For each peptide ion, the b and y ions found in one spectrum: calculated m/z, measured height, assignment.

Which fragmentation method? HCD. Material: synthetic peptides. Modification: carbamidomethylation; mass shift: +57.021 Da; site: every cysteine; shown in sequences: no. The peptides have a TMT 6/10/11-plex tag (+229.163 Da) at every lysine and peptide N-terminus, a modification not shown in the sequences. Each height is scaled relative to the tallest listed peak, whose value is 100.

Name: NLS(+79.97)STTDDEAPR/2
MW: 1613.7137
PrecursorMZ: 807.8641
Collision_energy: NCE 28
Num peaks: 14
175.119 15 y1
272.172 19 y2
343.209 46 y3
344.213 45 b1
457.297 22 b2
472.251 100 y4
587.278 52 y5
702.305 6 y6
803.353 10 y7
904.401 7 y8
991.433 32 y9
1028.450 10 b7
1143.477 13 b8
1158.431 4 y10

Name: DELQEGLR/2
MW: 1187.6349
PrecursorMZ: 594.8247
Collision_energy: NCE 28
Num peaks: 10
175.119 100 y1
288.203 4 y2
345.197 8 b1
474.240 41 b2
587.324 22 b3
602.326 5 y5
715.410 31 y6
844.425 51 b5
901.446 21 b6
1014.531 15 b7

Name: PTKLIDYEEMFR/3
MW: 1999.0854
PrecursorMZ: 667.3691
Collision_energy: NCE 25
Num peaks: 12
175.119 17 y1
393.268 8 b3^2+
449.810 8 b4^2+
453.228 17 y3
506.352 25 b5^2+
563.865 100 b6^2+
582.270 8 y4
709.918 25 b8^2+
774.440 33 b9^2+
839.960 17 b10^2+
874.376 25 y6
913.494 8 b11^2+

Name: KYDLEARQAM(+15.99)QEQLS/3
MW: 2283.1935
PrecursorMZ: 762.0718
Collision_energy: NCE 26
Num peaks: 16
106.050 8 y1
219.134 38 y2
347.193 8 y3
433.263 100 b3^2+
489.805 4 b4^2+
554.326 25 b5^2+
589.845 8 b6^2+
667.895 8 b7^2+
731.925 8 b8^2+
767.443 17 b9^2+
840.961 17 b10^2+
865.518 4 b3
904.990 17 b11^2+
969.511 63 b12^2+
1033.541 92 b13^2+
1419.690 4 y12

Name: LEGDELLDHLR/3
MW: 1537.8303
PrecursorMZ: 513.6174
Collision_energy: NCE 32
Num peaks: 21
175.119 12 y1
213.135 13 y3^2+
270.648 10 y4^2+
288.203 10 y2
327.190 18 y5^2+
343.254 6 b1
383.732 10 y6^2+
425.262 44 y3
448.253 4 y7^2+
472.297 10 b2
529.318 9 b3
540.289 72 y4
626.325 4 b9^2+
644.345 59 b4
653.373 69 y5
766.457 14 y6
773.388 100 b5
886.472 37 b6
895.500 2 y7
999.556 2 b7
1114.583 6 b8

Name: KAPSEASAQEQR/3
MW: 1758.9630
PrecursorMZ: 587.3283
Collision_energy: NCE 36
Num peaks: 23
175.119 73 y1
294.218 34 b1^2+
303.178 98 y2
329.736 69 b2^2+
421.779 20 b4^2+
432.220 5 y3
486.300 74 b5^2+
521.818 48 b6^2+
560.279 6 y4
565.335 85 b7^2+
600.853 87 b8^2+
631.316 16 y5
658.465 8 b2
664.882 88 b9^2+
718.348 34 y6
729.404 100 b10^2+
789.385 35 y7
793.433 30 b11^2+
918.428 16 y8
1005.460 23 y9
1102.512 67 y10
1173.549 28 y11
1200.699 5 b8

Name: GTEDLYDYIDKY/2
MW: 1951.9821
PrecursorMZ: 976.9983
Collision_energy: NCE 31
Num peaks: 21
287.192 7 b1
388.239 6 b2
517.282 15 b3
539.339 100 y2
632.309 87 b4
654.366 22 y3
745.393 23 b5
767.450 13 y4
886.461 30 b11^2+
908.456 16 b6
930.513 48 y5
1023.483 67 b7
1045.540 17 y6
1186.547 18 b8
1208.604 13 y7
1299.631 11 b9
1321.688 25 y8
1414.658 43 b10
1436.715 7 y9
1565.757 3 y10
1666.805 2 y11

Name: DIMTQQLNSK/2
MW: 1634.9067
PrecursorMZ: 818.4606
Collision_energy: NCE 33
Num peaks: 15
345.197 94 b1
376.276 51 y1
458.281 82 b2
463.308 100 y2
577.351 47 y3
589.322 67 b3
690.369 24 b4
690.435 25 y4
946.487 51 b6
1047.600 33 y7
1059.571 25 b7
1173.614 15 b8
1178.640 24 y8
1260.646 6 b9
1291.724 13 y9

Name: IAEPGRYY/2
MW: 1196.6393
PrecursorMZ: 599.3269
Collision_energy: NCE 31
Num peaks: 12
182.081 7 y1
343.254 29 b1
345.145 13 y2
414.291 17 b2
427.258 39 b6^2+
501.246 2 y3
508.790 9 b7^2+
543.334 100 b3
655.320 97 y5
697.408 10 b5
784.362 8 y6
855.400 45 y7

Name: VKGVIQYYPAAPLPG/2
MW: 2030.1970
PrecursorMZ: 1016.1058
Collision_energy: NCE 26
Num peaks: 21
173.092 38 y2
286.176 1 y3
383.229 20 y4
454.266 6 y5
622.356 18 y7
623.900 11 b7^2+
686.497 1 b2
705.431 53 b8^2+
753.958 3 b9^2+
785.419 3 y8
789.476 29 b10^2+
824.995 100 b11^2+
842.586 2 b4
873.521 5 b12^2+
930.063 51 b13^2+
955.670 4 b5
1083.729 3 b6
1246.792 6 b7
1409.856 26 b8
1577.946 4 b10
1648.983 13 b11

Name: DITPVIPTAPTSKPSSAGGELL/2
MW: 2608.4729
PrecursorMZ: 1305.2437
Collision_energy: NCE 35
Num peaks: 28
345.197 48 b1
458.281 48 b2
559.329 100 b3
656.382 6 b4
736.912 2 y13^2+
755.450 82 b5
830.425 13 y9
868.534 80 b6
871.480 5 y16^2+
890.535 14 b13^2+
965.587 1 b7
982.577 2 b15^2+
1026.093 4 b16^2+
1061.612 3 b17^2+
1066.635 4 b8
1090.122 2 b18^2+
1137.672 6 b9
1183.154 7 b20^2+
1187.683 6 y10
1239.696 3 b21^2+
1274.715 6 y11
1375.763 1 y12
1472.816 22 y13
1543.853 5 y14
1644.901 2 y15
1741.953 29 y16
1780.062 1 b13
1855.037 2 y17

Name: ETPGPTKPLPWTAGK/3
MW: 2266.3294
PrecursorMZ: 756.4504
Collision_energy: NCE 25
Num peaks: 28
359.213 13 b1
376.276 4 y1
433.297 8 y2
444.761 11 y6^2+
460.260 25 b2
504.334 8 y3
549.829 4 y8^2+
585.350 48 b7^2+
605.382 12 y4
614.335 3 b4
633.877 3 b8^2+
690.419 100 b9^2+
728.458 4 y9^2+
738.945 2 b10^2+
812.435 2 b6
827.508 4 y11^2+
831.985 13 b11^2+
856.019 3 y12^2+
882.508 8 b12^2+
888.514 46 y6
904.545 35 y13^2+
918.027 6 b13^2+
946.538 2 b14^2+
955.069 12 y14^2+
1001.598 2 y7
1098.651 17 y8
1169.693 2 b7
1379.830 3 b9

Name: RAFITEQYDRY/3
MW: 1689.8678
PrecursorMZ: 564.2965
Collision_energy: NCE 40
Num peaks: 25
182.081 16 y1
193.639 42 b1^2+
229.158 24 b2^2+
302.692 42 b3^2+
338.182 100 y2
359.234 17 b4^2+
386.271 10 b1
409.758 27 b5^2+
453.209 46 y3
457.308 8 b2
474.279 77 b6^2+
538.309 73 b7^2+
604.377 26 b3
616.273 46 y4
619.840 9 b8^2+
677.354 52 b9^2+
717.461 10 b4
744.331 47 y5
818.509 7 b5
873.374 34 y6
947.551 16 b6
974.421 35 y7
1075.610 6 b7
1087.505 3 y8
1305.611 3 y10

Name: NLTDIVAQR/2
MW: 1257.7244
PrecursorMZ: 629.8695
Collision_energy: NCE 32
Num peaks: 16
175.119 34 y1
303.178 4 y2
344.213 23 b1
374.215 6 y3
457.297 12 b2
473.283 6 y4
558.345 8 b3
586.367 67 y5
673.372 100 b4
701.394 8 y6
786.456 48 b5
802.442 18 y7
885.524 32 b6
915.526 15 y8
956.561 19 b7
1084.620 11 b8